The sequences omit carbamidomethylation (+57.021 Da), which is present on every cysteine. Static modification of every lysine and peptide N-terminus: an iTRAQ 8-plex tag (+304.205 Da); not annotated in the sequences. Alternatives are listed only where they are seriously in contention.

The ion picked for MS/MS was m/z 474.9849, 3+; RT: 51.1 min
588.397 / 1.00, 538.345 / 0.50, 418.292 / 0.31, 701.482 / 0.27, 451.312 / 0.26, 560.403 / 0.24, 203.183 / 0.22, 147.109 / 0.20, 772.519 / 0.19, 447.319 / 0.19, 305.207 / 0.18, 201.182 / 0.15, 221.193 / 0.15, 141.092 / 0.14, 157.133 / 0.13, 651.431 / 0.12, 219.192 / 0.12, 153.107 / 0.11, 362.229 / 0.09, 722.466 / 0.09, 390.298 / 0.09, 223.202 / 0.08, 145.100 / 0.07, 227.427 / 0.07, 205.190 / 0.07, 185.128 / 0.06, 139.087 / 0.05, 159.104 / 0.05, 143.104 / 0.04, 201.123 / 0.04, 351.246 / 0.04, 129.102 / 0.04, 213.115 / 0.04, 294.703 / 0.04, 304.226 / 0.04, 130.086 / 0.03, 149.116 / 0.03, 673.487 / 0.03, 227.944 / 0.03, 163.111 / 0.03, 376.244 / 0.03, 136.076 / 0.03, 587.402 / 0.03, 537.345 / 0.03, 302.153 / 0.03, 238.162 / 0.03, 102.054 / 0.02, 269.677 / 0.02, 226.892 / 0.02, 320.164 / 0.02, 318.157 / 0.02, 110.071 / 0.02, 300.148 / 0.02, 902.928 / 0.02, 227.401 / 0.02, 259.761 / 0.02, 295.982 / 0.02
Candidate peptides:
  IGLIALSK (almost certain, 99%)
Calculated monoisotopic mass: 1421.9431 Da; Precursor mass error: -7.2 ppm; Bonds covered: 6 of 7; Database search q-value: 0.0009; Residues whose order the peaks leave open: G2-L3
Fragment annotation:
- y1, 451.31
- y2, 538.35
- y2^2+, 269.68
- y3, 651.43
- y4, 722.47
- b1, 418.29
- b3, 588.40
- b4, 701.48
- b5, 772.52
- a1, 390.30
- a2, 447.32
- a3, 560.40
- a4, 673.49
- IA-28 internal, 157.13
- IA internal, 185.13
- LS internal, 201.12

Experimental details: The sample material stems from Capra hircus. Sample conditions: strain: Anhui white goat; material: ovary; itraq mix: prepubertal and pubertal ovaries. The protease here was trypsin. Instrument: Q Exactive HF.